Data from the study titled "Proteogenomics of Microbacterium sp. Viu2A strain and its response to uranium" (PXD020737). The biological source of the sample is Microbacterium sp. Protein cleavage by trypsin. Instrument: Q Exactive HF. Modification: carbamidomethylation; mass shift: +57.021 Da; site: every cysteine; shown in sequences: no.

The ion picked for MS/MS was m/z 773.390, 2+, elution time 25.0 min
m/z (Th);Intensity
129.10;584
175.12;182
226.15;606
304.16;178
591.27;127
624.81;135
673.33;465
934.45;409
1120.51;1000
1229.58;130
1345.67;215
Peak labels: y1 175.12; y2 304.16; y5 591.27; y8 934.45; y10 1120.51; y11(2+) 624.81; y12 1345.67; y12(2+) 673.33; internal PK 226.15
Match: VTPKGETELSAEER (prob. 99%)
Modified residues: none; Chemical formula: C64H108N18O26; Cleavages seen: 7 of 13; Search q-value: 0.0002; Precursor neutral mass: 1544.765 Da; Stretches of unproven order: V1-T2, G5-E6, T7-L9, S10-E12